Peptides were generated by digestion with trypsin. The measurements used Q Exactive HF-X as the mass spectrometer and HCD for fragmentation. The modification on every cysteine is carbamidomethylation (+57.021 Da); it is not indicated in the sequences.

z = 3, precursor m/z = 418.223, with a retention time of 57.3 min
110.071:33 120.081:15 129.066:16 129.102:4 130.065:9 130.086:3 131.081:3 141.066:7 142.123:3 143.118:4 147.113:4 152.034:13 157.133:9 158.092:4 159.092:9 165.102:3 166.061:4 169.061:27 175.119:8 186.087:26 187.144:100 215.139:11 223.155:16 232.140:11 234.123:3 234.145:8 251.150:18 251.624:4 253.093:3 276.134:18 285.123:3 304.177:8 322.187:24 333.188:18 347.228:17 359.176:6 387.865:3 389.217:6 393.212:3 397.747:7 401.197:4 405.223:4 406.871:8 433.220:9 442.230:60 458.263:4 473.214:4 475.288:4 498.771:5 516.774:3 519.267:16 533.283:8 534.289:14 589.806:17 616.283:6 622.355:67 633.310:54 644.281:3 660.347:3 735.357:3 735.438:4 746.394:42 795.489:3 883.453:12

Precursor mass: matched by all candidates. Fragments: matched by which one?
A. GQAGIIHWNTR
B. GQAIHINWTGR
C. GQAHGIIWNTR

Choose B, GQAIHINWTGR. b and y ions that find a matching peak: 4 for A, 11 for B and 4 for C.

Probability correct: 99%
Ions assigned: 442.230 [y7^2], 633.310 [y5], 746.394 [y6], 110.071 [H immonium], 169.061 [b2-NH3], 186.087 [b2], 322.187 [int. AIH], 251.150 [int. IH], 333.188 [y3], 589.806 [y10-NH3^2], 519.267 [y4], 223.155 [int. IH-CO], 534.289 [y9^2], 883.453 [y7], 232.140 [y2], 159.092 [W immonium], 175.119 [y1], 616.283 [y5-NH3], 498.771 [y8^2], 158.092 [a2], 251.624 [y4-NH3^2]